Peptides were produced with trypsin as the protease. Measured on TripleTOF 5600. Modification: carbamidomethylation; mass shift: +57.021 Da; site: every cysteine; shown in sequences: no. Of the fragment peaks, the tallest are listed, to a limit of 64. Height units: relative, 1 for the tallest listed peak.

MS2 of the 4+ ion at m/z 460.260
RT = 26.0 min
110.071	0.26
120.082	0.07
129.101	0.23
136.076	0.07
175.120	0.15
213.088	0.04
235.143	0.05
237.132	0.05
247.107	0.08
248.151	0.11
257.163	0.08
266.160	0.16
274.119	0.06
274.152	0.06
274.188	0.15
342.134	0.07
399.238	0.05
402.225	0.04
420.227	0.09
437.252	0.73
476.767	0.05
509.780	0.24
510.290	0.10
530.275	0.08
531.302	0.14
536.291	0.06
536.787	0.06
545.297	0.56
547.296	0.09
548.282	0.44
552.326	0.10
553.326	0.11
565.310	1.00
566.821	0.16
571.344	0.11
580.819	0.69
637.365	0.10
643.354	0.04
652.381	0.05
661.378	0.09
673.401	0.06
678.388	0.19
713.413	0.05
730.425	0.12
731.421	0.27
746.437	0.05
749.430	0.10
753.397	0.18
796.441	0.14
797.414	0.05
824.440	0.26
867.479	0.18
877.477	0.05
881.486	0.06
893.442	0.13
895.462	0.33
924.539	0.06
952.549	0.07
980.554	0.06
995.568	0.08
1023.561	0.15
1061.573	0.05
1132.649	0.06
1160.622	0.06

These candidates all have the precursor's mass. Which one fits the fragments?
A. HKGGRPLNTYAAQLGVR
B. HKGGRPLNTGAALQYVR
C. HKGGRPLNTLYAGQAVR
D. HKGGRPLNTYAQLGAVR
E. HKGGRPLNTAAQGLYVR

Answer: B

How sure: near certain, 99%
Ion assignments:
110.071	imm H
136.076	imm Y
175.120	y(1)
248.151	b(2)-H2O
257.163	y(2)-NH3
266.160	b(2)
274.188	y(2)
402.225	y(7)-NH3²⁺
420.227	y(3)-NH3
437.252	y(3)
509.780	b(10)²⁺
536.291	b(11)-H2O²⁺
536.787	b(11)-NH3²⁺
545.297	b(11)²⁺
547.296	y(4)-H2O
548.282	y(4)-NH3
565.310	y(4)
580.819	b(12)²⁺
637.365	b(13)²⁺
643.354	y(12)-NH3²⁺
661.378	y(5)-NH3
678.388	y(5)
746.437	b(7)
749.430	y(6)
877.477	y(8)
1160.622	b(12)